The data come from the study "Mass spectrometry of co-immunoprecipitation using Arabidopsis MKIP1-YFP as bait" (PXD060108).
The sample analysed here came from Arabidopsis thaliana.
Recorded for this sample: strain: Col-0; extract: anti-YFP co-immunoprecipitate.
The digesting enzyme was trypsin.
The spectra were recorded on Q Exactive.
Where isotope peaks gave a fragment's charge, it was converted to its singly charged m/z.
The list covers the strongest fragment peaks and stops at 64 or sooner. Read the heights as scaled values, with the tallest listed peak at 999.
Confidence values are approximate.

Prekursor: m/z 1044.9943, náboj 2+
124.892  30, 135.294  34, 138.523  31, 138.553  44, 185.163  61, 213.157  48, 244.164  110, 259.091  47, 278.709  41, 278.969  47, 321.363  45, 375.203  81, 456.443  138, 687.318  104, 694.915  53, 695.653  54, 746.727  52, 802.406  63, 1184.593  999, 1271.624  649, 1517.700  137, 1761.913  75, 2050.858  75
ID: LVEETDMSPADVAENLMPK
Chance of being right: 90%
Modified residues: none
Calculated mass: 2087.9755 Da
Precursor mass error: -0.7 ppm
Share of listed intensity explained: 76%
Neutral mass: 2087.974 Da
Peak labels:
124.892  30 ?, 135.294  34 ?, 138.523  31 ?, 138.553  44 ?, 185.163  61 a2, 213.157  48 b2, 244.164  110 y2, 259.091  47 int. EE, 278.709  41 ?, 278.969  47 ?, 321.363  45 ?, 375.203  81 y3, 456.443  138 ?, 687.318  104 b6, 694.915  53 ?, 695.653  54 ?, 746.727  52 ?, 802.406  63 y7, 1184.593  999 y11, 1271.624  649 y12, 1517.700  137 y14, 1761.913  75 ?, 2050.858  75 ?